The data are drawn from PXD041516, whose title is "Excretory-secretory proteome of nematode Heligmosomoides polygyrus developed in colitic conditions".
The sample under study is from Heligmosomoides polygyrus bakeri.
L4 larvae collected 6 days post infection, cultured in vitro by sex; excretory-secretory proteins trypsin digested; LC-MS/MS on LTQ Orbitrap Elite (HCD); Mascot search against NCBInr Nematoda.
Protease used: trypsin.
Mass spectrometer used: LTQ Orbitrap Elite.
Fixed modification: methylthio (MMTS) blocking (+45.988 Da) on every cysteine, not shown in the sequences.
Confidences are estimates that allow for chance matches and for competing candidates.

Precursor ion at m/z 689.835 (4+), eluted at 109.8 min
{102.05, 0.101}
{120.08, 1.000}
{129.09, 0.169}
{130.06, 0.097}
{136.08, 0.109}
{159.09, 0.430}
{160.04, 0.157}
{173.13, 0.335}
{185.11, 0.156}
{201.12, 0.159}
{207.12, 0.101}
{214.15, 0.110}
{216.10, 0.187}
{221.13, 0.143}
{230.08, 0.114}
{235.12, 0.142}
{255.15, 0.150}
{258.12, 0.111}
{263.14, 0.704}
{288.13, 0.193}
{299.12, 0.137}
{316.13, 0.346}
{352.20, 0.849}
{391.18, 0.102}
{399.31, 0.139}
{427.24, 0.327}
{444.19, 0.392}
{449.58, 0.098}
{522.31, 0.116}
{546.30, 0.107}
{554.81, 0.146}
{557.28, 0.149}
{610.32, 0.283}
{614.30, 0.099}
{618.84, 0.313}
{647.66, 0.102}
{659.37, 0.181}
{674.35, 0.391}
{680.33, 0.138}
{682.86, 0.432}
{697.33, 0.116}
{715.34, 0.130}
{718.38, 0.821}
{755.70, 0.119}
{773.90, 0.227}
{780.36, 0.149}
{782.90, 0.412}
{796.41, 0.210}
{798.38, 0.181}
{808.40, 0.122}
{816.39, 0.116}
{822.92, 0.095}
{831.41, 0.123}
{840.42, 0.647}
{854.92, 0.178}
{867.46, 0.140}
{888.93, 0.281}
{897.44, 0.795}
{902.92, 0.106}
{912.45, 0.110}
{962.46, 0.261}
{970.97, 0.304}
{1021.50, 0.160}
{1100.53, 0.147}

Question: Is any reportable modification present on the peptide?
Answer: Modifications to report: none.

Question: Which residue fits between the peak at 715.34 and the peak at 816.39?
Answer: The step is 101.05; threonine (T) has residue mass 101.05 and matches it.

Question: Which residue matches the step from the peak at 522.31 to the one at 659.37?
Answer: Here the gap is 137.06, a match for histidine (H) with its residue mass of 137.06.

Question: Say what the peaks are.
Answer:
255.15  y2
352.20  y3
522.31  y5
659.37  y6
796.41  y7
867.46  y8
554.81  y10^2
618.84  y11^2
682.86  y12^2
718.38  y13^2
782.90  y14^2
840.42  y15^2
897.44  y16^2
970.97  y17^2
647.66  y17^3
1021.50  y18^2
1100.53  y20^2
316.13  b2
444.19  b3
557.28  b4
614.30  b5
715.34  b6
816.39  b7
546.30  y10-NH3^2
610.32  y11-NH3^2
674.35  y12-NH3^2
773.90  y14-H2O^2
831.41  y15-H2O^2
888.93  y16-NH3^2
962.46  y17-NH3^2
697.33  b6-H2O
798.38  b7-H2O
288.13  a2
230.08  internal-ND
235.12  internal-PH
120.08  imm(F)
159.09  imm(W)

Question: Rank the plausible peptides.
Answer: WEQLGTTFNDEAQQQLAHHGLPHV
Match probability: 0.99